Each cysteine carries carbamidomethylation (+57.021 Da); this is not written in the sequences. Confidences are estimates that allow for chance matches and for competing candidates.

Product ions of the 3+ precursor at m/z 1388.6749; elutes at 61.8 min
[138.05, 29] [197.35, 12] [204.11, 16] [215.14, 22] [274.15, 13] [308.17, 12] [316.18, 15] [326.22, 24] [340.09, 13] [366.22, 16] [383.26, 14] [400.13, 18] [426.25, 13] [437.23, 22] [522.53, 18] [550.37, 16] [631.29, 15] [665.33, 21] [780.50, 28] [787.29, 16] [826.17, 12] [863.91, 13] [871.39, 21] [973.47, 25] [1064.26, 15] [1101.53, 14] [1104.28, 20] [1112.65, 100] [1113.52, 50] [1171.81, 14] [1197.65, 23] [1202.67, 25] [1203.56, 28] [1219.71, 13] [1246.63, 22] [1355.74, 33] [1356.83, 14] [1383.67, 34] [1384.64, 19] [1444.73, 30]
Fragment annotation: 1112.65 -> y20(2+), 1444.73 -> y13, 780.50 -> y14(2+), 973.47 -> y9, 1202.67 -> y11, 326.22 -> b3-H2O, 215.14 -> a2, 400.13 -> y3, 787.29 -> y8, 316.18 -> a3 or y6(2+), 1064.26 -> y19(2+), 631.29 -> y6, 1101.53 -> y10, 383.26 -> y3-NH3
Candidate sequences:
1. ELTVDPTAAGDVRPIMHHPPNQIDDLETQWGVGSSPQR, probability 0.90
Modified residues: none
Elemental formula: C179H279N53O60S
Cleavages seen: 10 of 37
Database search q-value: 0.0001
Measured neutral mass: 4163.003 Da

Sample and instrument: Source species: Homo sapiens. Sample details: run type: fraction series; strain: HCCLM3; material: cultured cells; health: hepatocellular carcinoma; medium: DMEM with 10% fetal bovine serum; extract: whole-cell lysate tryptic peptides, high-pH reversed-phase fractionated; fraction: 4. Proteolysis was carried out with trypsin. Instrument = Q Exactive HF; fragmentation = HCD. Fragment m/z values are accurate only to about 0.5.